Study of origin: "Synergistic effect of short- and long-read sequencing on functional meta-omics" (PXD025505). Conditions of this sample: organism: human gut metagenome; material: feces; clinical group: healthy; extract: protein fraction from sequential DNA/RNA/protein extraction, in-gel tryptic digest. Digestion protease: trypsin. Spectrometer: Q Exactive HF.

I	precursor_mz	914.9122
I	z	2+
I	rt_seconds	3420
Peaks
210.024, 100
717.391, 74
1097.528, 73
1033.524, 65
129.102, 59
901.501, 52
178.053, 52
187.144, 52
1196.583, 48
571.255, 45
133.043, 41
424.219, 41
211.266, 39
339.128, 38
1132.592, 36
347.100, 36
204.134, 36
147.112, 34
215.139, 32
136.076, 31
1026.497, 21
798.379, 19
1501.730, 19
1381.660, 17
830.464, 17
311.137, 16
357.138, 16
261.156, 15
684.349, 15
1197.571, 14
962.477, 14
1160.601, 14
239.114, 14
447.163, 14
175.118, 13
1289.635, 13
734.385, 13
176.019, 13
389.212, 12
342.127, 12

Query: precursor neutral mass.
With 1.00728 as the proton mass, (m/z − 1.00728) × 2 = 1827.810 Da.

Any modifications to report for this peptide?
Yes. To be listed: carbamidomethylation on C3 and oxidation on M13.

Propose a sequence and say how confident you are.
1. ADC[Carbamidomethyl]TGQVADINLM[Oxidation]GYGK, 0.99

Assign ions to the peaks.
1097.528  y10
1033.524  y10-CH4SO
129.102  y1-H2O
1196.583  y11
571.255  y5
133.043  immonium C(cam)
424.219  y4
1132.592  y11-CH4SO
347.100  b3
204.134  y2
147.112  y1
136.076  immonium Y
1026.497  y9
798.379  y7
1381.660  y13
684.349  y6
447.163  int C[Carbamidomethyl]TGQ
734.385  y7-CH4SO